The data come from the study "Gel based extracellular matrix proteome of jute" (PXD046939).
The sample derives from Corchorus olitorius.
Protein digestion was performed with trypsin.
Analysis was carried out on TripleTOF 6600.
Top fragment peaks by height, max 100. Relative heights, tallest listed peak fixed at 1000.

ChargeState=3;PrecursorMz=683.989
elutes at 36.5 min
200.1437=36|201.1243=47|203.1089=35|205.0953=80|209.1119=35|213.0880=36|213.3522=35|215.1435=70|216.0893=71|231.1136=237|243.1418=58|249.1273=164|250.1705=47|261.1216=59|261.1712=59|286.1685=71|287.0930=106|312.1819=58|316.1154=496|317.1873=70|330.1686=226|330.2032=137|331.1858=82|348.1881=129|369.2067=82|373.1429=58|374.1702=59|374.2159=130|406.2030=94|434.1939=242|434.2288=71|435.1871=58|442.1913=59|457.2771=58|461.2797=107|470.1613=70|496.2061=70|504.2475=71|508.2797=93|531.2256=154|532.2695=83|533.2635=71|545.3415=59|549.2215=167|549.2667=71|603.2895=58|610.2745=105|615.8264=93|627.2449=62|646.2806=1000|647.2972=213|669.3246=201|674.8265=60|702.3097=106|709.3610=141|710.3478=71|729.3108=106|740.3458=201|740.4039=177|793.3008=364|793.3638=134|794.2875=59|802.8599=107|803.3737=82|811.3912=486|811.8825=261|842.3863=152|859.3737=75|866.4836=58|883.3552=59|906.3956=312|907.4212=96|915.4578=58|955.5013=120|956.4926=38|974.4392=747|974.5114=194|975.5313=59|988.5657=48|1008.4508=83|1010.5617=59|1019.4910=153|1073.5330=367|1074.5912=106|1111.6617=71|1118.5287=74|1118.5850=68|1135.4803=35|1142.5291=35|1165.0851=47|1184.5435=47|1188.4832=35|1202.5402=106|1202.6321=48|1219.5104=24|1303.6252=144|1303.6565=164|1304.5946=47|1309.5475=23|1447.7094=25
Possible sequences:
1) GEEIGFNTEVYAAHEIDR (confidence 99%)
PTMs: none; Formula: C89H132N24O32; Calculated monoisotopic mass: 2048.9439 Da; Matched intensity: 32%; Backbone bonds with an ion: 10 of 17; Protein: 3-isopropylmalate dehydrogenase (COLO4_10077, A0A1R3KA54); Species: Corchorus olitorius; Precursor neutral mass: 2048.945 Da
Explained peaks: 532.2695 y_4, 669.3246 y_5, 740.3458 y_6, 811.3912 y_7, 406.2030 y_7++, 974.4392 y_8, 1073.5330 y_9, 1202.5402 y_10, 1303.6252 y_11, 709.3610 y_12++, 316.1154 b_3, 793.3638 y_7-H2O, 956.4926 y_8-H2O, 1184.5435 y_10-H2O, 802.8599 y_14-NH3++, 859.3737 y_15-NH3++, 729.3108 b_7-H2O, 330.1686 int. TEV, 803.3737 y_14-NH3++ 13C